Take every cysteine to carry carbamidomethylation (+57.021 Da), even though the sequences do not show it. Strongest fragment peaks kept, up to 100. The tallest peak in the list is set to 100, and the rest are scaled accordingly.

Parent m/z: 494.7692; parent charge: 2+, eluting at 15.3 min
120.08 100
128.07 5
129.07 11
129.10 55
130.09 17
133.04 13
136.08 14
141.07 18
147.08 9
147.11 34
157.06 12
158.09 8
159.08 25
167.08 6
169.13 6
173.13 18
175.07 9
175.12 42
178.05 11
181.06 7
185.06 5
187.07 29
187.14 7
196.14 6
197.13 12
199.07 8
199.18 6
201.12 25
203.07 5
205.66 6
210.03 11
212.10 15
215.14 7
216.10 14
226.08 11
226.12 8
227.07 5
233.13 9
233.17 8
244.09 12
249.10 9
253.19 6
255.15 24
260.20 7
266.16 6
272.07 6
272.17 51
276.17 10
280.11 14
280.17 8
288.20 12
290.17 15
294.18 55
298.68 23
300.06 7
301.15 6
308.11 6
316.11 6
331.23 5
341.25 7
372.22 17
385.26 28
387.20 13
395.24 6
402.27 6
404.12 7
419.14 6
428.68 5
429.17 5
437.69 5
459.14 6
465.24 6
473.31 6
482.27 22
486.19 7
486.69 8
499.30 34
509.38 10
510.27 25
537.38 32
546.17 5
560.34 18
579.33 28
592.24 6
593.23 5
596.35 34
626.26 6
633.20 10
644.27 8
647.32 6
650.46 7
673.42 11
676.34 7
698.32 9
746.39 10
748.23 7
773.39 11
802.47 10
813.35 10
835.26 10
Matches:
* GEELSAAAIK - fairly high
Modified residues: none; Chemical formula: C42H73N11O16; Explained intensity: 17%; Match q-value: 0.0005; Species: Homo sapiens; Observed mass: 987.524 Da
Explained peaks:
m/z 129.10: y1-H2O
m/z 130.09: y1-NH3
m/z 147.11: y1
m/z 159.08: a2
m/z 187.07: b2
m/z 260.20: y2
m/z 316.11: b3
m/z 331.23: y3
m/z 402.27: y4
m/z 473.31: y5
m/z 560.34: y6
m/z 673.42: y7
m/z 802.47: y8

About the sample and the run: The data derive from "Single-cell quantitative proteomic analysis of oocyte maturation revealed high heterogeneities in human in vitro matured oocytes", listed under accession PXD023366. Sample species: Homo sapiens. Recorded for this sample: material: oocyte (single cell); time: metaphase II; treatment: in vivo maturation. Peptides were generated by digestion with trypsin. The fragmentation method was HCD, and the measurements were made on Q Exactive HF.